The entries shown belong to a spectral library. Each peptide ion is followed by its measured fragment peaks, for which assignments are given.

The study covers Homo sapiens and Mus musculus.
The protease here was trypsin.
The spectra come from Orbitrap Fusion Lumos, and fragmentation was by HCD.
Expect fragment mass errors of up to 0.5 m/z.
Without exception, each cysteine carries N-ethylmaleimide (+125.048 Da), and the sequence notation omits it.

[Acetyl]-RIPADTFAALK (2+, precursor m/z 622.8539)
120.12	97	imm(F)
129.10	63	y(1)-H2O
130.16	35	?
136.03	49	?
147.15	100	y(1)
175.21	21	?
185.10	18	?
199.14	20	b(1)
243.13	16	y(2)-NH3
260.21	61	y(2)
267.06	20	?
331.16	18	y(3)
364.21	28	?
373.58	16	?
412.37	19	?
413.34	46	?
422.25	27	b(7)²⁺
427.17	16	?
457.85	41	b(8)²⁺
465.35	17	?
467.35	26	y(9)²⁺
477.23	16	?
493.24	40	b(9)²⁺
505.15	18	?
525.08	25	?
544.39	20	?
557.15	16	?
595.37	22	b(5)
596.31	34	?
605.53	17	?
614.16	19	?
625.10	21	?
643.51	21	?
650.38	23	y(6)
659.27	20	?
678.23	19	?
696.36	35	b(6)
701.38	19	?
706.08	17	?
727.46	35	?
744.56	23	?
755.13	16	?
769.30	16	?
789.45	17	?
801.30	19	?
820.26	20	?
843.39	19	b(7)
886.46	16	a(8)
898.39	26	?
902.48	32	?
903.54	32	?
914.45	42	b(8)
915.53	28	?
933.46	42	y(9)
957.57	37	?
985.51	80	b(9)
986.56	51	b(9) M+1
1046.58	15	y(10)
1066.53	17	?
1071.61	17	?
1098.60	41	b(10)
1099.62	22	b(10) M+1
1122.50	17	?
1166.57	17	?
Posterior probability: 85%